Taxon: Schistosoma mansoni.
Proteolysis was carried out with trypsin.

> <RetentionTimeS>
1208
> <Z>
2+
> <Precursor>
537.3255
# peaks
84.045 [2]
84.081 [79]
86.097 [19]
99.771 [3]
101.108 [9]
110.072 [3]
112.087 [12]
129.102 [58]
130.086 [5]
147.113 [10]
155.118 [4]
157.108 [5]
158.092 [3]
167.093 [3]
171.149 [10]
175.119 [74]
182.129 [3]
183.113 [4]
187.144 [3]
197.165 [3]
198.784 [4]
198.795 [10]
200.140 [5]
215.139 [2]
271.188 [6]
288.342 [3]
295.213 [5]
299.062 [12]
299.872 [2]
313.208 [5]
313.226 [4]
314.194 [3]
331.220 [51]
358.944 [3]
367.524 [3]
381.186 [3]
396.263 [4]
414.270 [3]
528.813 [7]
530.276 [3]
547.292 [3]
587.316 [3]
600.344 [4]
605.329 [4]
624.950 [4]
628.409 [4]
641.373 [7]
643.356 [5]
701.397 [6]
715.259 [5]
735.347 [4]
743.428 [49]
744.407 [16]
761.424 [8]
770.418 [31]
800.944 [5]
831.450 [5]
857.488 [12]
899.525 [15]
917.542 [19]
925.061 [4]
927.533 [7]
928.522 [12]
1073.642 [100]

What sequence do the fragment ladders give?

At charge 2+, a precursor m/z of 537.3255 gives a neutral mass of 1072.636 Da.

y ions read from the C-terminal end; the starting point is water plus a proton (19.018):
y1 175.119: +156.101 = R
y2 331.220: +156.101 = R
y4 547.292: +216.072 = a gap that could be D + T, or E + S
y6 761.424: +214.132 = a gap that could be L/I + T
Interval from the last y ion to the full peptide (MH+): 312.22 = possibly R + R

Stepping through the b ions from the N-terminus, beginning from a proton (1.007):
b2 200.140: +199.133 = a gap that could be A + K
b3 313.226: +113.086 = L/I
b4 414.270: +101.044 = T
b6 628.409: +214.139 = a gap that could be L/I + T
b7 743.428: +115.019 = D
b8 899.525: +156.097 = R
Step from the last b ion to MH+ less water: 156.11 = R

Joining the ladders at b 414.270 and y 547.292: 113.09 = L/I
Joining the ladders at b 628.409 and y 547.292: 101.05 = T

Reading, N- to C-terminus: {199.133}LTLTDRR (unresolved stretches are given as masses). Leu and Ile weigh the same, so both are written L.

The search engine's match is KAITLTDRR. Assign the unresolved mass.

199.133: KA, 199.132 by calculation
Total: 1072.635 Da calculated, 1072.636 Da from the precursor.

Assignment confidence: 0.99
Peak identities: y1 at 175.119; y2 at 331.220; y4 at 547.292; y6 at 761.424; b2 at 200.140; b3 at 313.226; b4 at 414.270; b6 at 628.409; b7 at 743.428; b8 at 899.525; y1-H2O at 157.108; y1-NH3 at 158.092; y2-H2O at 313.208; y2-NH3 at 314.194; y4-NH3 at 530.276; y5-NH3 at 643.356; y6-NH3 at 744.407; y7-NH3 at 857.488; y8-H2O at 927.533; y8-NH3 at 928.522; b2-H2O at 182.129; b2-NH3 at 183.113; b3-H2O at 295.213; b4-H2O at 396.263; a1 at 101.108; prec-NH3++ at 528.813; prec at 1073.642; internal-IT-CO at 187.144; internal-IT at 215.139; imm(K-NH3) at 84.081; imm(L/I) at 86.097; imm(R-NH3) at 112.087